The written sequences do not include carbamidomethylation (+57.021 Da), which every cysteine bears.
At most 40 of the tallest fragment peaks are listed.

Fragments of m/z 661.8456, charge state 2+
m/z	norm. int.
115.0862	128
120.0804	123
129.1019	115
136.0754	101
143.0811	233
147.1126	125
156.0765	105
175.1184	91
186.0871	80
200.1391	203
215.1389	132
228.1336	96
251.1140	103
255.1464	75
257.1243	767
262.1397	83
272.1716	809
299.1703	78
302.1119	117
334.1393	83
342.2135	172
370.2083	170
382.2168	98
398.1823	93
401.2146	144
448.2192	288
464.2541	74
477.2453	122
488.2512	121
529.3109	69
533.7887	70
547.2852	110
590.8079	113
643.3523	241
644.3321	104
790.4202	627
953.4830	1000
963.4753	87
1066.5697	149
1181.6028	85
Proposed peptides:
1. AANIYFNKEPR: 99%
PTMs: none | Formula: C60H91N17O17 | Monoisotopic mass: 1321.6779 Da | Mass error: -0.9 ppm | Intensity explained: 75% | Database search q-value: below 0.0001 | Residues the ladder does not order: none
Assigned peaks: y(1) at 175.12, y(2) at 272.17, y(3) at 401.21, y(4) at 529.31, y(5) at 643.35, y(6) at 790.42, y(7) at 953.48, y(7)^2+ at 477.25, y(8) at 1066.57, y(8)^2+ at 533.79, y(9)^2+ at 590.81, b(2) at 143.08, b(3) at 257.12, b(4) at 370.21, y(2)-NH3 at 255.15, a(2) at 115.09, a(4) at 342.21, internal-AN at 186.09, internal-NI-CO at 200.14, internal-NI at 228.13, internal-ANI at 299.17, imm. F at 120.08, imm. Y at 136.08

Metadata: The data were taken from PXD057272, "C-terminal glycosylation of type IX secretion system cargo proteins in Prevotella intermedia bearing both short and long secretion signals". Source organism: Prevotella intermedia ATCC 25611 = DSM 20706. Sample conditions: strain: ATCC 25611; medium: brain-heart infusion and tryptic soy broth with hemin, vitamin K and cysteine; time: 24 h growth. Proteolysis was carried out with trypsin. Note that the instrument was Orbitrap Fusion Lumos.